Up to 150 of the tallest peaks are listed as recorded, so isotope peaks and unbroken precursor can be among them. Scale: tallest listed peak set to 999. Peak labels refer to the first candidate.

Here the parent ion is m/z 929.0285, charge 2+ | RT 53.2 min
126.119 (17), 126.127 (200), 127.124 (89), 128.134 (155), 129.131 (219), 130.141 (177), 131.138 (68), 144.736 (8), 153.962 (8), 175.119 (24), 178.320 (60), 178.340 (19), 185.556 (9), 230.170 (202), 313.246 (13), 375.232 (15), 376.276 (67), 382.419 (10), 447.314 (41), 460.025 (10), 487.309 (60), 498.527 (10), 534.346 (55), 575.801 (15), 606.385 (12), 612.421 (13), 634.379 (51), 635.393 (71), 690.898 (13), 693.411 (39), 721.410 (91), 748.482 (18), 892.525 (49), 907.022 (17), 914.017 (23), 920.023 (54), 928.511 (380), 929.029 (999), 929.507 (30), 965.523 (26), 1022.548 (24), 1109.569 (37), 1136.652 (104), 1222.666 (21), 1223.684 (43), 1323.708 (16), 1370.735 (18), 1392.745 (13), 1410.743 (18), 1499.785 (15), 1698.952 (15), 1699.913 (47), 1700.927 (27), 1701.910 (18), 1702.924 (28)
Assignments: y1 +K(+229.16) 376.276; y2 +A 447.314; y3 +S 534.346; y4 +T 635.393; y5 +L 748.482; b8 1109.569; b9 +L 1222.666; b10 +T 1323.708; b11 +S 1410.743; b11-H2O 1392.745; p-H2O^2 920.023; p^2 929.029; tag ion 230.170; reporter 126.119; reporter 126.127; reporter 127.124; reporter 128.134; reporter 129.131; reporter 130.141; reporter 131.138
Call: (+229.16)-QGSILYSMLTSAK(+229.16) (strong, 90%)
Mods: a TMT 6/10/11-plex tag on the N-terminus and a TMT 6/10/11-plex tag on K13
Theoretical neutral mass: 1856.0483 Da
Precursor error: -3.2 ppm
Explained intensity: 65%
Backbone bonds with an ion: 5 of 12
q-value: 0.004
Protein: Nuclear receptor subfamily 0 group B member 1 (NR0B1, P51843)
Neutral mass: 1856.042 Da

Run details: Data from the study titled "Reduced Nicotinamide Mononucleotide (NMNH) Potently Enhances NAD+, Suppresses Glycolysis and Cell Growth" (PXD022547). In terms of species, the sample is from Homo sapiens. The proteins had been digested by trypsin. Spectra were acquired by HCD fragmentation; the instrument was Orbitrap Fusion Lumos.